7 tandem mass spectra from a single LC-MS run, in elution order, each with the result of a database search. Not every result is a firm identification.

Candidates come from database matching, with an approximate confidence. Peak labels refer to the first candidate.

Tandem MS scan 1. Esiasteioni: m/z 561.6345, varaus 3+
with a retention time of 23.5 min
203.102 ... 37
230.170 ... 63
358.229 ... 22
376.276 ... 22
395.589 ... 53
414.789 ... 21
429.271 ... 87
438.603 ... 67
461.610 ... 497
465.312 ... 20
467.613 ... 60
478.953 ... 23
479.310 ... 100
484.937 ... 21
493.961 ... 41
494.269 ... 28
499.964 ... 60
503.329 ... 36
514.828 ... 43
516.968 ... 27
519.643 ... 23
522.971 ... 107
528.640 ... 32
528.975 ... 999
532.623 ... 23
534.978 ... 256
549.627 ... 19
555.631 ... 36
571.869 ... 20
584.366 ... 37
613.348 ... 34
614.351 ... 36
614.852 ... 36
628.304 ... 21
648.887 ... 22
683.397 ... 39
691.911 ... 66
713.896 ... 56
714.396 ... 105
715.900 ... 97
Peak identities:
parent-H3PO4+++ 528.975
b4++ 479.310
b8-H3PO4++ 691.911
whole tag 230.170
b5++ 514.828
b6-NH3++ 584.366
y2 203.102
y9-H3PO4++ M+1 614.852
parent-H2O+++ 555.631
y9-H3PO4++ 614.351
b7-NH3++ 648.887
b1 358.229
y6-H3PO4 628.304
b3++ 414.789
Proposed peptide: (+229.16)-QLK(+229.16)EARES(+79.97)PS (99%)
Theoretical neutral mass: 1681.8806 Da
Protein match: Leucine-rich PPR motif-containing protein, mitochondrial (Lrpprc, Q6PB66)
Location: 1383-1392
Residues whose order the peaks leave open: L2-K3, R6-S8, P9-S10

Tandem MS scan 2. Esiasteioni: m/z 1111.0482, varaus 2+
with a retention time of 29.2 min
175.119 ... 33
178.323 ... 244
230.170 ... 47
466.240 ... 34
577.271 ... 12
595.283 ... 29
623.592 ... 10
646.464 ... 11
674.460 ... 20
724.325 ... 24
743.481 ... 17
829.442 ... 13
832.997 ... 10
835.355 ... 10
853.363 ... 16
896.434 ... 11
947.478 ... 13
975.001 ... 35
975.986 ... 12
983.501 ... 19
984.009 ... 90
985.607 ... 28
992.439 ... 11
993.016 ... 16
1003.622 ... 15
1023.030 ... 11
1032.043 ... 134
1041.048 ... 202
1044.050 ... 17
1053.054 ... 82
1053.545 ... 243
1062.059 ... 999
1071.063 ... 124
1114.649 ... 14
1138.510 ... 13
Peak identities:
parent-H3PO4++ 1062.059
whole tag 230.170
b12-H3PO4++ 975.001
y3 466.240
y1 175.119
y4 595.283
b5-H3PO4 985.607
y5 724.325
b2 674.460
b3-H3PO4 743.481
y6 853.363
b6-H3PO4 1114.649
y8 1138.510
b10-H3PO4++ 829.442
y4-H2O 577.271
a2 646.464
y7-NH3 992.439
y6-H2O 835.355
Proposed peptide: (+229.16)-SK(+229.16)S(+79.97)IEEREEEYQR (85%); alternatively (+229.16)-S(+79.97)K(+229.16)SIEEREEEYQR (10%)
Theoretical neutral mass: 2220.0829 Da
Residues whose order the peaks leave open: S1-K2, S3-E5, E6-R7, Y11-Q12

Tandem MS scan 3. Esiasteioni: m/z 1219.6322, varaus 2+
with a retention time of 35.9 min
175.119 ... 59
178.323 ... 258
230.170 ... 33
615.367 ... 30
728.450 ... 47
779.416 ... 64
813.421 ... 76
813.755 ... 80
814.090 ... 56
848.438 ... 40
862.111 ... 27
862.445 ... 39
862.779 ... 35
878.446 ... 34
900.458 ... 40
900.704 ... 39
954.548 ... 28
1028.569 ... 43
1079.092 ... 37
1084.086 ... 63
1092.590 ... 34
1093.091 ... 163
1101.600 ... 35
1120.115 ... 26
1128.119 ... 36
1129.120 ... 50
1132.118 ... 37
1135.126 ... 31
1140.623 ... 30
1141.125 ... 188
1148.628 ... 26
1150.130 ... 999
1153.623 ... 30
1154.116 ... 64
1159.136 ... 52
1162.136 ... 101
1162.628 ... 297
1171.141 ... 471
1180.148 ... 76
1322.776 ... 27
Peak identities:
y6 779.416
y1 175.119
b6 728.450
y7-H3PO4 848.438
whole tag 230.170
b5 615.367
b8 954.548
Proposed peptide: (+229.16)-GLGTGLPERPRES(+79.97)PQLHER (90%)
Theoretical neutral mass: 2437.2430 Da
Protein match: Junctophilin-2 (Jph2, Q9ET78)
Location: 450-468
Residues whose order the peaks leave open: G1-G5, P7-E8, R9-S13, P14-E18

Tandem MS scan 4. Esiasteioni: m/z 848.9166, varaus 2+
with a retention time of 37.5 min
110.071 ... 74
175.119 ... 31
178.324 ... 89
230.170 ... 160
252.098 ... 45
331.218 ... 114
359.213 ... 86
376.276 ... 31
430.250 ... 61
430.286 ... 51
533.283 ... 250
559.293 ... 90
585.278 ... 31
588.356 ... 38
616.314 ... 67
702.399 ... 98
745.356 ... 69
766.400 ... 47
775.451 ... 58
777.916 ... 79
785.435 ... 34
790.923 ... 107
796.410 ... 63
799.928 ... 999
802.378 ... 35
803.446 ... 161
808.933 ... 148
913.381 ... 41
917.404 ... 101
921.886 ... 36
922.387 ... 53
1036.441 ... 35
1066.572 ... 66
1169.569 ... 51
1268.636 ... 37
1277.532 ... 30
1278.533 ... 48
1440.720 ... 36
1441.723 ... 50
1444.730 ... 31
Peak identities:
parent-H3PO4++ 799.928
y5 533.283
b6 803.446
whole tag 230.170
b1 331.218
b5 702.399
b9-H3PO4 1066.572
y8-H3PO4 796.410
a6 775.451
b2 430.286
y12-H3PO4 1169.569
b4 588.356
y13-H3PO4 1268.636
b6-H2O 785.435
y1 175.119
Proposed peptide: (+229.16)-TVGTNTPPS(+79.97)PGFGR (99%)
Theoretical neutral mass: 1695.8184 Da
Protein match: Tensin-1 (Tns1, E9Q0S6)
Location: 1338-1351
Residues whose order the peaks leave open: G3-T4, P7-S9, P10-G13

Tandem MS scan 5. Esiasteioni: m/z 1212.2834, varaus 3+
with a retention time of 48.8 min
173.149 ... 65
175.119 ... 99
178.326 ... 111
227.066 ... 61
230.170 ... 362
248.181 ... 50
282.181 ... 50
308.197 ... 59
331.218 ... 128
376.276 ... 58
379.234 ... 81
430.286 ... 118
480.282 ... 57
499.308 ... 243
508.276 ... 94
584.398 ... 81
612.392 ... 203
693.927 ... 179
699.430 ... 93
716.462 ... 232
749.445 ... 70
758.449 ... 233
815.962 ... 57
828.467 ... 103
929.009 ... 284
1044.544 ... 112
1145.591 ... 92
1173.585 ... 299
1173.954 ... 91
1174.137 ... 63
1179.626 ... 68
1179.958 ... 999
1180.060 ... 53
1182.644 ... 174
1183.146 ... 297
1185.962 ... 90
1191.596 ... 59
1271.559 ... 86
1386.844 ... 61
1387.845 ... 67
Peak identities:
whole tag 230.170
b9-H3PO4 1173.585
y17++ M+1 1183.146
y12++ 929.009
b3-H3PO4 499.308
y9++ 758.449
y4 716.462
b4-H3PO4 612.392
y8++ 693.927
y17++ 1182.644
b1 331.218
b2 430.286
b8-H3PO4 1044.544
b6-H3PO4 828.467
y1 175.119
int. PPLAE 508.276
b5-H3PO4 699.430
b9 1271.559
int. PPLA 379.234
y9-H2O++ 749.445
parent-H3PO4+++ 1179.626
y8 M+1 1387.845
y17-NH3++ 1174.137
y8 1386.844
int. PPL 308.197
y10++ 815.962
int. PLA 282.181
Proposed peptide: (+229.16)-TVS(+79.97)ISESEEPPLAEPEDEPSK(+229.16)EPSK(+229.16)R (85%); alternatively (+229.16)-TVSIS(+79.97)ESEEPPLAEPEDEPSK(+229.16)EPSK(+229.16)R (10%)
Theoretical neutral mass: 3633.8271 Da
Protein match: Cell cycle progression protein 1 (Ccpg1, Q640L3)
Location: 185-210
Residues whose order the peaks leave open: S3-E9, P10-E14, P15-E16, P19-E22, P23-K25

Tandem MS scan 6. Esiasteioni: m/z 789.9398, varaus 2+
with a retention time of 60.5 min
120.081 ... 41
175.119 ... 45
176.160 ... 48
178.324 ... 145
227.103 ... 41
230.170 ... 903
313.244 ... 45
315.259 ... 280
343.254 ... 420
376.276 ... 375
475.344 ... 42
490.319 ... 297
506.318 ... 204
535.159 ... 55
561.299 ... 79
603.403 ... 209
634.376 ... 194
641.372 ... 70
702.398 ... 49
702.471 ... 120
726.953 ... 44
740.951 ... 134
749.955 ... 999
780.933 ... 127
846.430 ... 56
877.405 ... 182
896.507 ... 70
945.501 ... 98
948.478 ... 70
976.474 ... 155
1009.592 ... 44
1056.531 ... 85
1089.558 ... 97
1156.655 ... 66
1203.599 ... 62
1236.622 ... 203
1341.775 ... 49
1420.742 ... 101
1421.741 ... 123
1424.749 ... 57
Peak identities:
whole tag 230.170
b1 343.254
y1 376.276
y2 490.319
a1 315.259
y3 603.403
b2 506.318
y7 1236.622
b3 634.376
b4 877.405
b5 976.474
parent-H3PO4++ 740.951
parent-H2O++ 780.933
y4 702.471
y5 945.501
b6 1089.558
y6-NH3 1056.531
a5 948.478
b7 1203.599
int. YQY(+79.97) 535.159
Proposed peptide: (+229.16)-IYQY(+79.97)VINK(+229.16) (99%)
Theoretical neutral mass: 1577.8624 Da
Protein match: CTP synthase 1 (Ctps1, P70698)
Location: 93-100
Residues whose order the peaks leave open: none

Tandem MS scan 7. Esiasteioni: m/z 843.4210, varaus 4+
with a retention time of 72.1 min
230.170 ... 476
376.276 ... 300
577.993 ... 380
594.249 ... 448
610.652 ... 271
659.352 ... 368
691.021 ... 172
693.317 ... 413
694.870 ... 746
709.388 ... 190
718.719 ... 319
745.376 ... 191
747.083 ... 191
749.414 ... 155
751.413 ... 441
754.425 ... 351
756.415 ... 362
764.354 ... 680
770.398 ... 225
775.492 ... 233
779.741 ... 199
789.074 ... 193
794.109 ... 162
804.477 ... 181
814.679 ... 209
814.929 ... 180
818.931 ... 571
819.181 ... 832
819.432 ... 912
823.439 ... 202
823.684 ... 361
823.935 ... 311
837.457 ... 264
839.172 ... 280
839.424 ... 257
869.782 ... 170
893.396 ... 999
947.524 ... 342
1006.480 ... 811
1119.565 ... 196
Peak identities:
y8 893.396
parent-H3PO4++++ M+2 819.432
parent-H3PO4++++ M+1 819.181
y9 1006.480
y7 764.354
parent-H3PO4++++ 818.931
whole tag 230.170
y5 594.249
y6 693.317
b7 947.524
parent-NH3++++ 839.172
parent-NH3++++ M+1 839.424
y10 1119.565
b17+++ 789.074
b19+++ 869.782
Proposed peptide: (+229.16)-STVTITDSK(+229.16)RSDTGTY(+79.97)IIEAVNVC(+45.99)GR (45%); alternatively (+229.16)-STVT(+79.97)ITDSK(+229.16)RSDTGTYIIEAVNVC(+45.99)GR (10%); alternatively (+229.16)-ST(+79.97)VTITDSK(+229.16)RSDTGTYIIEAVNVC(+45.99)GR (10%); alternatively (+229.16)-S(+79.97)TVTITDSK(+229.16)RSDTGTYIIEAVNVC(+45.99)GR (5%); alternatively something else (30%)

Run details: The sample is from Mus musculus. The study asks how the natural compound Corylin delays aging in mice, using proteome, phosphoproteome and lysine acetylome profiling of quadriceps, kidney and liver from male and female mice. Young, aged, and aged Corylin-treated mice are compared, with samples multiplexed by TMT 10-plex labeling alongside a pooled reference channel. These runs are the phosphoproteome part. The sample: strain: C57BL/6J; material: quadriceps muscle; extract: TiO2 phosphopeptide enrichment (acetyl-lysine flow-through); sex: male; mixed groups: young, aged, aged + Corylin, pooled reference. Digestion: trypsin. MS instrument: Orbitrap Fusion Lumos.